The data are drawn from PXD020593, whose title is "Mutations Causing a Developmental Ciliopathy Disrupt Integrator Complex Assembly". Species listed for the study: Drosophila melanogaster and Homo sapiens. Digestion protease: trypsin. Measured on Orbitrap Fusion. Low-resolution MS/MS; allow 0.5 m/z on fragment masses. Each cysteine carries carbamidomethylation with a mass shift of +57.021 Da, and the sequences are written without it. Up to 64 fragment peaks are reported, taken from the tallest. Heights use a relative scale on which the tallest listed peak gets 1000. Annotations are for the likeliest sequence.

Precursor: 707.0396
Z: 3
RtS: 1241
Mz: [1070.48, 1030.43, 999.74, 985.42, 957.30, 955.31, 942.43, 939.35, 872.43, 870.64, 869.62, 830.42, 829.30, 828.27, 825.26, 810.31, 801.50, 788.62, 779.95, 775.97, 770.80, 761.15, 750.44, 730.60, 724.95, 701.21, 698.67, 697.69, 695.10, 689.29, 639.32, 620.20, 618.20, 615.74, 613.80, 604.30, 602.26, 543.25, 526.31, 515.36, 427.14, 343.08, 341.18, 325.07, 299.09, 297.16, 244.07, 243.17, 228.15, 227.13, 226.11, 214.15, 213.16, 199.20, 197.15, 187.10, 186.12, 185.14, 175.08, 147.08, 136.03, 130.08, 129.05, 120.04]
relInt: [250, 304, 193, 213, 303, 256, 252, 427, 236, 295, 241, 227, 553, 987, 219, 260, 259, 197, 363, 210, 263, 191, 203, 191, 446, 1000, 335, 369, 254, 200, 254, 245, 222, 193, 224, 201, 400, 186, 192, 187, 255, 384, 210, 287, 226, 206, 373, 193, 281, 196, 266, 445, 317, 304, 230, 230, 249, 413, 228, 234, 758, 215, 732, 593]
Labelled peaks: 147.08 = y1+, 602.26 = y6+, 730.60 = y7+, 801.50 = y8+, 872.43 = y9+, 1030.43 = y11+, 639.32 = y13++, 724.95 = y15++, 939.35 = y19++, 543.25 = b5+, 129.05 = y1-H2O+, 243.17 = y2-NH3+, 427.14 = b4-NH3+, 750.44 = b15-H2O++, 214.15 = a2+, 526.31 = b5-NH3+ or y16+++, 701.21 = p-H2O+++, 120.04 = imm(F)
Rank 1: QLSDVQGDFVGTAAKPGTSLK (secure)
Backbone bonds with an ion: 10 of 20
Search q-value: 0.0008
Measured neutral mass: 2118.097 Da
Residues whose order the peaks leave open: Q1-L2, S3-V5, G7-D8, F9-V10, G11-T12, P16-L20